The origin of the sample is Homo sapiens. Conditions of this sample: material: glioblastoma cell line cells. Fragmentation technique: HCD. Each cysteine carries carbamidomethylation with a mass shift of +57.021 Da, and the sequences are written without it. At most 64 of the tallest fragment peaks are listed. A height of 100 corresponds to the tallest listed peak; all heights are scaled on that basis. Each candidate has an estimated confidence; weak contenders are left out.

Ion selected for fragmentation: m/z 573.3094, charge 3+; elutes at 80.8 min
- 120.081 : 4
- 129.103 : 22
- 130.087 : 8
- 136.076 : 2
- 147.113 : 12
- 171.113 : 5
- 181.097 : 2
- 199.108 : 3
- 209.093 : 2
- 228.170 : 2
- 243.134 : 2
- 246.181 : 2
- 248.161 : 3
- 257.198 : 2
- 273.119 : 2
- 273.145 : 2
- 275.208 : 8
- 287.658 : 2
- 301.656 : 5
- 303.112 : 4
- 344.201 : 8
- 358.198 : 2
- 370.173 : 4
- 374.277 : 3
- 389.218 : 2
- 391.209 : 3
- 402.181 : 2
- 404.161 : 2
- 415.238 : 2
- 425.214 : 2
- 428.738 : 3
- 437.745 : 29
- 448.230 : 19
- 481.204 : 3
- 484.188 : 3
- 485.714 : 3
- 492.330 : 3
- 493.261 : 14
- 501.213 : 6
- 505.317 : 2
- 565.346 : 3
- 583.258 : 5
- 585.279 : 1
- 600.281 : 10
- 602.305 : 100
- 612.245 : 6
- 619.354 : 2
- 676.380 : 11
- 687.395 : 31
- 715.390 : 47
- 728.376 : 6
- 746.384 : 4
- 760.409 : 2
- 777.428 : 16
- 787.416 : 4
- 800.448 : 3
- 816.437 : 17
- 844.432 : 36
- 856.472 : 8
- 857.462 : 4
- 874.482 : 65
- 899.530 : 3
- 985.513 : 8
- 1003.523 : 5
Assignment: RAYGPGIEPTGNMVKK
Conf.: 99%
Competing matches: none in contention
Molecular formula: C75H124N22O22S | Taxon: Homo sapiens | Observed mass: 1716.906 Da | Residues whose order the peaks leave open: R1-Y3, G11-N12
Marked peaks: y1-H2O = 129.103 | y1-NH3 = 130.087 | immonium Y = 136.076 | y1 = 147.113 | int(GI) = 171.113 | int(PT-H2O) = 181.097 | int(PT) = 199.108 | int(VK) = 228.170 | int(IE) = 243.134 | y2-H2O = 257.198 | int(TGN) = 273.119 | b5^2 = 273.145 | y2 = 275.208 | b6^2 = 301.656 | int(GNM) = 303.112 | b7^2 = 358.198 | int(PTGN) = 370.173 | y3 = 374.277 | y7^2 = 389.218 | b3 = 391.209 | int(GNMV) = 402.181 | int(TGNM) = 404.161 | y8-H2O^2 = 428.738 | y8^2 = 437.745 | b4 = 448.230 | y9-H2O^2 = 493.261 | int(PTGNM) = 501.213 | y4 = 505.317 | b6-NH3 = 585.279 | int(PTGNMV) = 600.281 | b6 = 602.305 | y6 = 676.380 | a7 = 687.395 | b7 = 715.390 | y7-NH3 = 760.409 | y7 = 777.428 | a8 = 816.437 | b8 = 844.432 | y8-H2O = 856.472 | y8-NH3 = 857.462 | y8 = 874.482 | y9-H2O = 985.513 | y9 = 1003.523